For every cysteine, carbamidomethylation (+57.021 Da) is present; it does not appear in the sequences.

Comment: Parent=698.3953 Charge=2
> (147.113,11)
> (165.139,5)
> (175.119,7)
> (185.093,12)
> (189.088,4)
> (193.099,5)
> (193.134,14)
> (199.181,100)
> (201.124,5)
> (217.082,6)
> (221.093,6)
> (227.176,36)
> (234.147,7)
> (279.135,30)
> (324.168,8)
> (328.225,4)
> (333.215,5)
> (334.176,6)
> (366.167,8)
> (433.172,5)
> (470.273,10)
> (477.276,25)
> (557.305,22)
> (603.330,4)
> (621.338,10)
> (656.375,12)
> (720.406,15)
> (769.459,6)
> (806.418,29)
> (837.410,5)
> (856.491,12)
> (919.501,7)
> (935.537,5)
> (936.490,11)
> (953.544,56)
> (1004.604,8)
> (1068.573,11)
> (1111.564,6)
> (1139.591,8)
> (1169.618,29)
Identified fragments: 199.181 -> a2; 953.544 -> y9; 227.176 -> b2; 1169.618 -> y11; 477.276 -> y9(2+); 557.305 -> y5; 656.375 -> y6; 185.093 -> PS internal; 856.491 -> y8; 147.113 -> y1; 1068.573 -> y10; 470.273 -> y4; 621.338 -> PSLVSH internal; 324.168 -> VSH internal; 234.147 -> y2; 769.459 -> y7; 217.082 -> TD internal; 935.537 -> y9-H2O; 201.124 -> SL internal; 333.215 -> y3; 328.225 -> b3; 189.088 -> TD-CO internal
Possible sequences:
* LITDPSLVSHVSK	99%
Modified residues: none | Monoisotopic mass: 1394.7769 Da | Precursor mass error: -0.6 ppm | Share of listed intensity explained: 69% | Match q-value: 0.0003

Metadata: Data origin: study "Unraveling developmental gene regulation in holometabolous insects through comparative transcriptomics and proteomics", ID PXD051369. Taxon: Bombyx mori. The sample: material: whole animal; time: pupa, day 3 post-pupation; stage: pupa. Proteolysis was carried out with trypsin. Fragmentation: HCD; instrument: Orbitrap Exploris 480.